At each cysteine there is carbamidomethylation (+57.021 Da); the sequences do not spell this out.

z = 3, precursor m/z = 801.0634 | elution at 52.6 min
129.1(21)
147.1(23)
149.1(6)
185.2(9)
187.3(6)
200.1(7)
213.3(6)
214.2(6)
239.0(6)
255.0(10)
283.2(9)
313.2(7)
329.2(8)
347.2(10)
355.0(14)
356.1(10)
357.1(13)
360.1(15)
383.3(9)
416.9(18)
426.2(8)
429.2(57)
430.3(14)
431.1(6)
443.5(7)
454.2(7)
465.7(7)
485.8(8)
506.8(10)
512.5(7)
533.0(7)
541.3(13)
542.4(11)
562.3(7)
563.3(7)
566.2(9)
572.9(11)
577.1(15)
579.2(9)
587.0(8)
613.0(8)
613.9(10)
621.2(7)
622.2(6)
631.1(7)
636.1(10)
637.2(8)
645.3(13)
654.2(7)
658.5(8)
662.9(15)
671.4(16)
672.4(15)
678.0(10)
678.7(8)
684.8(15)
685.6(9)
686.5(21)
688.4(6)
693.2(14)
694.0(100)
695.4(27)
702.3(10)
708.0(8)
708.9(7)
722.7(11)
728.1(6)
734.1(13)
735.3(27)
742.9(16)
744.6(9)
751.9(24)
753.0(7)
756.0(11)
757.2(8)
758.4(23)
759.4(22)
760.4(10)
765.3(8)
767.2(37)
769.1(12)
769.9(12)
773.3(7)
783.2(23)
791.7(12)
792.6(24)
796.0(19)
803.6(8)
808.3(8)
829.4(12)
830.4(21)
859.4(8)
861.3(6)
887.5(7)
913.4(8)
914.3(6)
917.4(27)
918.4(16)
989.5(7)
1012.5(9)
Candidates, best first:
* KALQENDNVCAQLSAGGTDPGKK (0.99)
Mods: only the fixed ones | Formula: C98H165N31O37S | Monoisotopic mass: 2400.1703 Da | Intensity explained: 28% | Backbone bonds with an ion: 12 of 22 | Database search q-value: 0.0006 | Source protein: CCR4-NOT transcription complex subunit 10 (Cnot10, Q8BH15) | Taxon: Mus musculus | Precursor neutral mass: 2400.168 Da | Stretches of unproven order: K1-A2, Q4-N6, D7-N8, C10-L13, T18-D19, P20-K22
Peak identities: 129.1 (y1-H2O) | 147.1 (y1) | 200.1 (b2) | 313.2 (b3) | 429.2 (y4) | 430.3 (y4 isotope) | 506.8 (b9++ or y11-H2O++) | 645.3 (y6) | 686.5 (b12++ or y14-H2O++) | 695.4 (y14++) | 702.3 (y7) | 742.9 (b13++) | 759.4 (y8) | 760.4 (y8 isotope) | 830.4 (y9) | 859.4 (y17++) | 913.4 (b8) | 914.3 (b8 isotope) | 917.4 (y10) | 918.4 (y10 isotope) | 1012.5 (b9)

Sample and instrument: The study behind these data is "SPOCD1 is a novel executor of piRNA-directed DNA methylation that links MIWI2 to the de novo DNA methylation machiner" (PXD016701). The sample originates from Mus musculus. The study asks how the piRNA-guided protein MIWI2 directs de novo DNA methylation of young transposable elements in male foetal germ cells. Anti-HA affinity purifications from foetal testes of mice carrying HA-tagged SPOCD1 were compared with the same purification from wild-type testes to find SPOCD1-associated proteins, with lysates treated with benzonase. Experimental condition: material: foetal testis; time: embryonic day 16.5; genotype: wild type; treatment: benzonase; extract: anti-HA immunoprecipitation. Protease for the digest: trypsin. Instrument: Orbitrap Fusion Lumos, HCD. Fragments were measured at unit resolution, so match them within 0.5 m/z.